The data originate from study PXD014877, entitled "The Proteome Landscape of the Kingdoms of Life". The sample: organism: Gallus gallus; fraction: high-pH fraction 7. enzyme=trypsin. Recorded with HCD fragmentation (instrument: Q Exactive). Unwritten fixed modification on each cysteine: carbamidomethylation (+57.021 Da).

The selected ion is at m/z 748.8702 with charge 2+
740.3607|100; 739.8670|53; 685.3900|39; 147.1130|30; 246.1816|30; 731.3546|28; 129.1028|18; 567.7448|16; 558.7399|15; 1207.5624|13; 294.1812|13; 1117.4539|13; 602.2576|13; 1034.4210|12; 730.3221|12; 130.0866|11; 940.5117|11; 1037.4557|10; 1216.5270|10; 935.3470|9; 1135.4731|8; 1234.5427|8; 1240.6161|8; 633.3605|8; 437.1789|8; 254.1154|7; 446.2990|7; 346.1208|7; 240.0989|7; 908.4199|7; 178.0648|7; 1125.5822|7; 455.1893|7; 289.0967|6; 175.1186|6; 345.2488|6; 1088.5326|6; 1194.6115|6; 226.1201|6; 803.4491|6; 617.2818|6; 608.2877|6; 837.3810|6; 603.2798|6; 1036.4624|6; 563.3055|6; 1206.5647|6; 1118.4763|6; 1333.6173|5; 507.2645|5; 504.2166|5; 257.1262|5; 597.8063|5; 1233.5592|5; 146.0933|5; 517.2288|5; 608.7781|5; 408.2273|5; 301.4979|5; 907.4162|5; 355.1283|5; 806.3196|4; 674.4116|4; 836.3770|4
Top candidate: QQDGQHEEVTVVK
Conf.: 0.99
Elemental formula: C62H101N19O24
Monoisotopic mass: 1495.7267 Da
Precursor mass error: -0.6 ppm
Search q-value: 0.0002
Species: Gallus gallus
Measured neutral mass: 1495.726 Da
Order taken from the database: G4-Q5, E8-V9
Assignments: y_1-H2O (129.1028) | y_1-NH3 (130.0866) | y_1 (147.1130) | b_2-NH3 (240.0989) | y_2 (246.1816) | b_2 (257.1262) | y_3 (345.2488) | b_3-NH3 (355.1283) | y_4 (446.2990) | b_9-H2O++ (517.2288) | y_10++ (563.3055) | b_10-H2O++ (567.7448) | b_11-H2O++ (617.2818) | y_6 (674.4116) | precursor-H2O++ (739.8670) | precursor-NH3++ (740.3607) | y_7 (803.4491) | b_7-NH3 (806.3196) | b_8-NH3 (935.3470) | y_8 (940.5117) | b_9-NH3 (1034.4210) | y_10 (1125.5822) | b_10-NH3 (1135.4731) | b_11-H2O (1233.5592) | b_11-NH3 (1234.5427) | y_11 (1240.6161) | b_12-NH3 (1333.6173)
Apparently also in the isolation window: CQGLEASSGETAER (2+, m/z 747.83): y_1 (175.1186) | b_2 (289.0967) | b_3 (346.1208) | y_8 (836.3770) | y_9 (907.4162) | y_10 (1036.4624) | y_12 (1206.5647)